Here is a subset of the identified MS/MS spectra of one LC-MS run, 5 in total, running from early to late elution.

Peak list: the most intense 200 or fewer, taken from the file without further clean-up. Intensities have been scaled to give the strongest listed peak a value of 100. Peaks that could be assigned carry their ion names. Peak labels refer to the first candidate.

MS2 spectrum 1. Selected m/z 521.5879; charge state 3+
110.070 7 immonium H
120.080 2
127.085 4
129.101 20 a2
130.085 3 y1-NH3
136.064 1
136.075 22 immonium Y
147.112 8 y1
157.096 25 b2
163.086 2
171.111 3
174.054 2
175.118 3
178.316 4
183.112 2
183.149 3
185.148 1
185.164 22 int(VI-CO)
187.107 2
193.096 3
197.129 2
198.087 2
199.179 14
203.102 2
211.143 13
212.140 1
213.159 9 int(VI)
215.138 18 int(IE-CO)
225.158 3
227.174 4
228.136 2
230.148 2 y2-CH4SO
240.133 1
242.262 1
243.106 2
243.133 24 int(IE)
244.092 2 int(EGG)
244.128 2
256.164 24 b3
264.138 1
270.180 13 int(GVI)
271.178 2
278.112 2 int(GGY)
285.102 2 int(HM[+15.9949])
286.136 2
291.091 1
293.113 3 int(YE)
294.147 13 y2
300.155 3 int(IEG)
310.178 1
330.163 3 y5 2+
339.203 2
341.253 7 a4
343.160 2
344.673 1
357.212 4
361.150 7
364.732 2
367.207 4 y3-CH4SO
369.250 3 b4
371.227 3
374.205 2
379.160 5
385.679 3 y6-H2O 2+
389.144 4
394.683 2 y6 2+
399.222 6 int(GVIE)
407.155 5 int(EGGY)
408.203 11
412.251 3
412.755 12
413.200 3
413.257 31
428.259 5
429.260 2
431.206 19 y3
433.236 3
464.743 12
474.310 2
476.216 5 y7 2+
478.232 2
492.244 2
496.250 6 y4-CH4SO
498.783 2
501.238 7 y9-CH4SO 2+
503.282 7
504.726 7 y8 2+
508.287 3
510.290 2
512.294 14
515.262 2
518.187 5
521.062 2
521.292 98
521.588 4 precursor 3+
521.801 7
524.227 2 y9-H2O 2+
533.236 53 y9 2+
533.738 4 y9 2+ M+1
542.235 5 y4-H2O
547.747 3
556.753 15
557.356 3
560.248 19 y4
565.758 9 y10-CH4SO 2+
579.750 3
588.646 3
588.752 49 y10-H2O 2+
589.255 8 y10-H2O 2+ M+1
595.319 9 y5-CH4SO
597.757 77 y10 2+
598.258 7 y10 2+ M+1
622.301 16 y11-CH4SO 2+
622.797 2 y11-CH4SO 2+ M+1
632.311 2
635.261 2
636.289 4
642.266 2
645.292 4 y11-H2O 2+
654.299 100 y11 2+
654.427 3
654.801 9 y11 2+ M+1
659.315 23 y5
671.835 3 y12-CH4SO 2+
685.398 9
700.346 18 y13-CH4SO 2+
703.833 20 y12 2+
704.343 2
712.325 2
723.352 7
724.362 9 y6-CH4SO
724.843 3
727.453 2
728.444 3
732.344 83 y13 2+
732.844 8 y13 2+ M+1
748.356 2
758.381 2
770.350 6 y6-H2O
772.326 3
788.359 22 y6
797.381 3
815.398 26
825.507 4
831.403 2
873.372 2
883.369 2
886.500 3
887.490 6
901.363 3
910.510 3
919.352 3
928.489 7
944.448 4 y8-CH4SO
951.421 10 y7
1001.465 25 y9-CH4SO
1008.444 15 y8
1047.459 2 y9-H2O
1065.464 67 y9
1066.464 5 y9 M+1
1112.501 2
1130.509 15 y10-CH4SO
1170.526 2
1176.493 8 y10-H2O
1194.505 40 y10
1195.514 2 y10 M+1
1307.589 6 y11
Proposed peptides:
* VGVIEGGYEVEHM[+15.9949]K	confident
Molecular formula: C68H107N17O23S | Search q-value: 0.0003 | Neutral mass: 1561.742 Da | Order not fixed by the main ion series: none

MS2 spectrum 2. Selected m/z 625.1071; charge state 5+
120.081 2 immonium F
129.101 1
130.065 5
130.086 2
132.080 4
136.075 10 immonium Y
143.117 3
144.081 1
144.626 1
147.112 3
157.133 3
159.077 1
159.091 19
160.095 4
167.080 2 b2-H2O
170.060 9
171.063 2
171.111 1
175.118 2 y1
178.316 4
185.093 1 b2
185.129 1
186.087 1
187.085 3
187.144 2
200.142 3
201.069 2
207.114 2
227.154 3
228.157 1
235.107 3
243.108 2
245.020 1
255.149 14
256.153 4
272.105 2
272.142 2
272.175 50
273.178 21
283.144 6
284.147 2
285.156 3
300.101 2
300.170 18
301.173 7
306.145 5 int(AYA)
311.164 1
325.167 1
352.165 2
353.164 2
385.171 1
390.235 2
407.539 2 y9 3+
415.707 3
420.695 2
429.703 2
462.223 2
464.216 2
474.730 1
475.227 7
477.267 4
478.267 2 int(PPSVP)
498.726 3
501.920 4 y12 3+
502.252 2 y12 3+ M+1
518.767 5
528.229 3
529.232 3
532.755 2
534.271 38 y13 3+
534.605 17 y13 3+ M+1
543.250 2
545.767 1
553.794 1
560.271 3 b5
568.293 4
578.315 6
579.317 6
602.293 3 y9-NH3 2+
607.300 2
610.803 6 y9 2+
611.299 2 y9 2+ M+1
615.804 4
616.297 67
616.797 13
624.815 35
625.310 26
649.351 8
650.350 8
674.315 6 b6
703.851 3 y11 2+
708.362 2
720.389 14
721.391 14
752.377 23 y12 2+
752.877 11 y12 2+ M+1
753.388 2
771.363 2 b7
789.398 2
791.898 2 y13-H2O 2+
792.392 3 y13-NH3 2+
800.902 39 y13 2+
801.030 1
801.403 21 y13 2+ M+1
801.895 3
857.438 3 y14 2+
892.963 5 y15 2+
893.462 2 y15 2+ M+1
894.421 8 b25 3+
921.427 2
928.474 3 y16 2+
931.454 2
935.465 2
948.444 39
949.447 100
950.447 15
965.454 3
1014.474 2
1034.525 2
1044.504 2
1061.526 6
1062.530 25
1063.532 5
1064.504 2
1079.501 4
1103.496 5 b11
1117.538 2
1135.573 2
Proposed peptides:
* SPEFVNPSSSAYAALPPSVPHRPEYHER	confident
Molecular formula: C140H205N39O43 | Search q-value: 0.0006 | Neutral mass: 3120.499 Da | Order not fixed by the main ion series: S1-P2, E3-V5, S8-A11, S18-V19, P20-Y25, H26-E27

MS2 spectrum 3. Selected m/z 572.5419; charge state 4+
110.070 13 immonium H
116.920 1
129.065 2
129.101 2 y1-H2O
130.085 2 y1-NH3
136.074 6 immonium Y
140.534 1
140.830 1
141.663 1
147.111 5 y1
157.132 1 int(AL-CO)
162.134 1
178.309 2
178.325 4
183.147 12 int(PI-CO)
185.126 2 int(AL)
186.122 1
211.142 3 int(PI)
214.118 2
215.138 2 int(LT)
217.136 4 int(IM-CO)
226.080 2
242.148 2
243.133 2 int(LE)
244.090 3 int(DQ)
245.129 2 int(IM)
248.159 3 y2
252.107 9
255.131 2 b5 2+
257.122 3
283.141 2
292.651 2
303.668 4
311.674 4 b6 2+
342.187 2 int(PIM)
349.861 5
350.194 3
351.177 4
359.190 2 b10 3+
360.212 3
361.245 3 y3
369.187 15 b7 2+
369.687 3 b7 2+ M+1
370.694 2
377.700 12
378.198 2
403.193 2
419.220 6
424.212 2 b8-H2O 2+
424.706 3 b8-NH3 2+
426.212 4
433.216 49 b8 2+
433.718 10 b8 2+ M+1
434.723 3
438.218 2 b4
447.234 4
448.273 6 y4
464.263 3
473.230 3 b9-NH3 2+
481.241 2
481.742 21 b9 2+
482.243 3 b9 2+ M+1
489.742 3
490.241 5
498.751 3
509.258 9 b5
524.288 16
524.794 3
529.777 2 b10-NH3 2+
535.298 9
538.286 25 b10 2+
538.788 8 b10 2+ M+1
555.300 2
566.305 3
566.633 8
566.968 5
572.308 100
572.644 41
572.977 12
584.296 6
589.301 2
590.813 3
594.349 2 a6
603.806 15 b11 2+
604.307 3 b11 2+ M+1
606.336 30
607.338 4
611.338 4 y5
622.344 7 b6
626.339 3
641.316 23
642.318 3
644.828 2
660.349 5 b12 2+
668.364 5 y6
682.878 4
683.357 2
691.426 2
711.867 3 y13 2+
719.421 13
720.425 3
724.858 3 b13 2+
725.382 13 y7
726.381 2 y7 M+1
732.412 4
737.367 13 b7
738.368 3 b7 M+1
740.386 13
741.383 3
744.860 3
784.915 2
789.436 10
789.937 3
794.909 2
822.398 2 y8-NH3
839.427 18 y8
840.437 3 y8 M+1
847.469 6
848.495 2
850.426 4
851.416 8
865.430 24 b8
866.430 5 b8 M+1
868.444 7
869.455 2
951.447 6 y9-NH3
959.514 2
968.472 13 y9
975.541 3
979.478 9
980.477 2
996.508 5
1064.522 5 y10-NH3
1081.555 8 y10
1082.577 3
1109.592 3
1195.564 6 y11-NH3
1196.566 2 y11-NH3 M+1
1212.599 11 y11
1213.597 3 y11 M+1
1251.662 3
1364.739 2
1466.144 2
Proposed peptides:
* RHGSALDQPIMLENGGYSLTK	confident
Molecular formula: C98H159N29O32S | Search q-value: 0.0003 | Neutral mass: 2286.138 Da | Order not fixed by the main ion series: R1-S4

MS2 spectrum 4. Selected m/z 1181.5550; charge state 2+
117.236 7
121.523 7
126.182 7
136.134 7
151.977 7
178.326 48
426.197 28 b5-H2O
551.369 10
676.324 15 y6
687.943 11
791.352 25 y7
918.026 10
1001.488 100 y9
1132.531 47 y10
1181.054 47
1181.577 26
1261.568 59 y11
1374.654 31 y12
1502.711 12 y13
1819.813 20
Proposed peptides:
* EAGVSVSTEQIEMPLDEQGQSK	fairly confident
Molecular formula: C97H160N26O40S | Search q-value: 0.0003 | Neutral mass: 2361.095 Da | Order not fixed by the main ion series: E1-E9, P14-L15, E17-K22

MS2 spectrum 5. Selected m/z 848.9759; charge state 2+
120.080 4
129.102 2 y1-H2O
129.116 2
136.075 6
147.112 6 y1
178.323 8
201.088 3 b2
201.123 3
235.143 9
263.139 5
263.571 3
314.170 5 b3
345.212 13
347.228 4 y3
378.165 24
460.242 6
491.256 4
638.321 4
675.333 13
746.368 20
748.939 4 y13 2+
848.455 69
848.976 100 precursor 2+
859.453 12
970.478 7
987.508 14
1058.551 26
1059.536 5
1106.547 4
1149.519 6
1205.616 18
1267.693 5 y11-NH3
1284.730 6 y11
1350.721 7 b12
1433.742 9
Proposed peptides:
* AEIVDLLERPVDSLK	fairly confident
Molecular formula: C75H129N19O25 | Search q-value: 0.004 | Neutral mass: 1695.937 Da | Order not fixed by the main ion series: A1-E2, D5-D12, S13-L14

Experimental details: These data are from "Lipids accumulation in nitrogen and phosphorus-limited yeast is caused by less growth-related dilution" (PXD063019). The study's record names Yarrowia lipolytica and Rhodotorula toruloides. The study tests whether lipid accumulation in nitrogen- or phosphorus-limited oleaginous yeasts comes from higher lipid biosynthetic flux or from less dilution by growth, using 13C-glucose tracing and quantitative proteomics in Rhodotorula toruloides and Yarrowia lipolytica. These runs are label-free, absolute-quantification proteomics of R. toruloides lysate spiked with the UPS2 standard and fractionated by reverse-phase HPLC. Sample conditions: strain: IFO0880; material: cells; method: label-free data-dependent acquisition, Orbitrap Fusion Lumos. The sample was digested using trypsin. MS2 fragmentation method: HCD.